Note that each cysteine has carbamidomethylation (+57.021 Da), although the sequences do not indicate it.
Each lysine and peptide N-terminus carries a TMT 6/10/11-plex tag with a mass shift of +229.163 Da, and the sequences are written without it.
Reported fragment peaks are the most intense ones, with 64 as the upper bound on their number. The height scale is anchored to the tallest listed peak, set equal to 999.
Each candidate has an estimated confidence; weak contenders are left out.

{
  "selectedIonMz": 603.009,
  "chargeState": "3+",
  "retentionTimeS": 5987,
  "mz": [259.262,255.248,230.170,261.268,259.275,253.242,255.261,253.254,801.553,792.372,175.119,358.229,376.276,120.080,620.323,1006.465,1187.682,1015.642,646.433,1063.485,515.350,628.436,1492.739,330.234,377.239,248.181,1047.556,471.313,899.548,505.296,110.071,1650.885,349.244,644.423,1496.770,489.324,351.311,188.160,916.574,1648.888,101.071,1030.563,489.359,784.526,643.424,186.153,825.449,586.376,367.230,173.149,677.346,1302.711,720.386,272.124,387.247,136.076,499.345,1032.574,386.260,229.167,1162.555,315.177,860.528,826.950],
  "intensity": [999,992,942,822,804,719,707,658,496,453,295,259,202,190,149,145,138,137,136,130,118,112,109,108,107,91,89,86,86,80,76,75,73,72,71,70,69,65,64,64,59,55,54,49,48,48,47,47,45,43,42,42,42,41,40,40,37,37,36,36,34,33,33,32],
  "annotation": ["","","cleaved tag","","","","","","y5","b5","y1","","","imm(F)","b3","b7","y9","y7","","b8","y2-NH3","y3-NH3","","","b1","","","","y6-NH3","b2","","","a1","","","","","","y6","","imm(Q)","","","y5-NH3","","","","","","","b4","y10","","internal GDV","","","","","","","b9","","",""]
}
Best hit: FQDGDVDGVIKR (99%)
Mods: only the fixed ones
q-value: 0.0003
Protein: Formyltetrahydrofolate dehydrogenase (MGAL_10B056809, A0A8B6EE15)
Observed mass: 1806.005 Da
Stretches of unproven order: I10-K11

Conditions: Sample source (organism): Mytilus galloprovincialis. Proteolysis was carried out with trypsin. Measured on LTQ Orbitrap Elite.